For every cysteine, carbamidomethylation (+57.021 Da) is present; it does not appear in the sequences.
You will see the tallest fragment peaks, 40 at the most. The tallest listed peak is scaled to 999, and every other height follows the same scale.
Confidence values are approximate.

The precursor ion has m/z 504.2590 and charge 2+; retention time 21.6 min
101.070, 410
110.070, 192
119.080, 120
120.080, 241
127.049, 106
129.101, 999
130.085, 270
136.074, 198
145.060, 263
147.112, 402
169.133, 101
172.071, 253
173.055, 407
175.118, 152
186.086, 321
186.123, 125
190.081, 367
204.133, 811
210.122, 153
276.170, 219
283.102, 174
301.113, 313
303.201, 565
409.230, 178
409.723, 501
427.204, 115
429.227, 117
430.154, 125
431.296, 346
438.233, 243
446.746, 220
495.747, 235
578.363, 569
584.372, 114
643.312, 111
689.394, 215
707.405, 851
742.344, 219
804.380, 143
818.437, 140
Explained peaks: y1 +K at 147.11, y2 +G at 204.13, y3 +V at 303.20, y4 +K at 431.30, y5 +F at 578.36, y6 +E at 707.41, y8^2+ +GQ at 446.75, b2 +DG at 173.06, b3 +Q at 301.11, b4 +E at 430.15, b7 +FKV at 804.38, y1-18 at 129.10, y1-17 at 130.09, y2-18 at 186.12, y6-18 at 689.39, y7-17 at 818.44, y7-18^2+ at 409.23, y7-17^2+ at 409.72, y8-17^2+ at 438.23, b3-18 at 283.10, a2 at 145.06, p-17^2+ at 495.75, internal GQ at 186.09, internal FK at 276.17, imm(Q) at 101.07, imm(F) at 120.08
Proposed peptide: DGQEFKVGK
Est. probability: 0.99
Competing matches: none close
Modified residues: none
Calculated monoisotopic mass: 1006.5084 Da
Error: -4.9 ppm
Share of listed intensity explained: 80%
Backbone bonds with an ion: 8 of 8
Protein match: Beta-lactamase domain protein (Fjoh_4881, A5FA92)
Precursor neutral mass: 1006.503 Da
Residues whose order the peaks leave open: none

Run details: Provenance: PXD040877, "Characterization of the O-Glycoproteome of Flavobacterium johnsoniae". The biological material was derived from Flavobacterium johnsoniae UW101. The protease here was trypsin. The experiment used Orbitrap Fusion Lumos as its mass spectrometer.